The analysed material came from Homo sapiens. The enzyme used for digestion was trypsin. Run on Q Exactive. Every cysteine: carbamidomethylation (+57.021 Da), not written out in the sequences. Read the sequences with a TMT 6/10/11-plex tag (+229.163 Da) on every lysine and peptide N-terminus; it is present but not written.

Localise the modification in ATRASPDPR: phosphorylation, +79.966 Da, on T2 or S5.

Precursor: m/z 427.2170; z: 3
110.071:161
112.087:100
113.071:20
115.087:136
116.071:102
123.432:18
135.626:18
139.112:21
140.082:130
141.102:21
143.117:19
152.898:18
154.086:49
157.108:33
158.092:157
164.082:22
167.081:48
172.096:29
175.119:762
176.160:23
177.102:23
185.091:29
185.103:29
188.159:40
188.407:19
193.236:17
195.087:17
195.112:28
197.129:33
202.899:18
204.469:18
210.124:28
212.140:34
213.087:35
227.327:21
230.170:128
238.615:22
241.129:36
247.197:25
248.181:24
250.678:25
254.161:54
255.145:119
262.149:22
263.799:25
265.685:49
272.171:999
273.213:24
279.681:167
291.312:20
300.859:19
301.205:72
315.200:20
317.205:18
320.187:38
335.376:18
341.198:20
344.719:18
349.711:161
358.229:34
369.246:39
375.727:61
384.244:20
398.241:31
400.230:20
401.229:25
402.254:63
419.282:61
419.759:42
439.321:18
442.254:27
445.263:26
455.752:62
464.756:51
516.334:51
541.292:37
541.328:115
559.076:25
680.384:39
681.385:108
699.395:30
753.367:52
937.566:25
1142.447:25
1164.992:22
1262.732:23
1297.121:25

The modification sits at S5, so the peptide is ATRAS(ph)PDPR. b3++ at 279.681, b4++ at 315.200 and b2 at 402.254 can be explained by S5 but not by T2.

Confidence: 0.99
Fragment ions: 112.087 = immonium R-NH3, 157.108 = y1-H2O, 158.092 = y1-NH3, 175.119 = y1, 185.091 = internal PD-CO, 213.087 = internal PD, 230.170 = cleaved tag, 254.161 = y2-H2O, 255.145 = y2-NH3, 272.171 = y2, 273.213 = a1, 279.681 = b3++, 301.205 = b1, 315.200 = b4++, 349.711 = b5-H3PO4++, 384.244 = b2-H2O, 398.241 = b6-H3PO4++, 402.254 = b2, 455.752 = b7-H3PO4++, 541.328 = b3-NH3